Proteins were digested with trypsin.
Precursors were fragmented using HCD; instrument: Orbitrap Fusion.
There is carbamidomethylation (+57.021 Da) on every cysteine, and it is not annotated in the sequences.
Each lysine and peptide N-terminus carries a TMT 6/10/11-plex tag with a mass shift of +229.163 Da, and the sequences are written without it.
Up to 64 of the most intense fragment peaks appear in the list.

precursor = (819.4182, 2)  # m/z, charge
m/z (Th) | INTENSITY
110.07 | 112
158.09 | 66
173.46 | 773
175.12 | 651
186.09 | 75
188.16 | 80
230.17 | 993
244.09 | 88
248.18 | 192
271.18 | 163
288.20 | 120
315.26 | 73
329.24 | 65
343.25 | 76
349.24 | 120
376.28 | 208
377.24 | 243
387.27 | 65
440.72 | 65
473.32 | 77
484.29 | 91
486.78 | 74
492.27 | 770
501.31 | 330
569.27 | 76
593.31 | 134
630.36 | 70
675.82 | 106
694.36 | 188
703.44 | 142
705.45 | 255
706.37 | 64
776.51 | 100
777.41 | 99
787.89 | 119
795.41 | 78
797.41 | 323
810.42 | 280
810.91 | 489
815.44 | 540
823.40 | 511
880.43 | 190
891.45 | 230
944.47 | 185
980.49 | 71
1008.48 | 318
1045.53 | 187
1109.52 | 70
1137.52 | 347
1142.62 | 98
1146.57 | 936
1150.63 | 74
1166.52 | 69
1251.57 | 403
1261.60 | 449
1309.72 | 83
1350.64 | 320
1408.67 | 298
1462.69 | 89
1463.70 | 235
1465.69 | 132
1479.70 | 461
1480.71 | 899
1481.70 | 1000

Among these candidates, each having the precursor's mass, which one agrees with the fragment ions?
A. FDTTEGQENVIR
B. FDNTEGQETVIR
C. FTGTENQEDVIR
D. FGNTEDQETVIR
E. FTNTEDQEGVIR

Chosen: A (FDTTEGQENVIR). The number of matched b and y ions is 20 for A, 10 for B, 8 for C, 8 for D and 8 for E.

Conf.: very strong
Peaks accounted for: y1-NH3 158.09 | y1 175.12 | int(GQ) 186.09 | cleaved tag 230.17 | int(EN) 244.09 | y2-NH3 271.18 | y2 288.20 | a1 349.24 | b1 377.24 | y3 387.27 | y4-NH3 484.29 | b2 492.27 | y4 501.31 | b3 593.31 | y5 630.36 | b4 694.36 | a5 795.41 | precursor-H2O^2+ 810.42 | precursor-NH3^2+ 810.91 | y7 815.44 | b5 823.40 | b6 880.43 | y8 944.47 | a7 980.49 | b7 1008.48 | y9 1045.53 | a8 1109.52 | b8 1137.52 | y10 1146.57 | b9 1251.57 | y11 1261.60 | b10 1350.64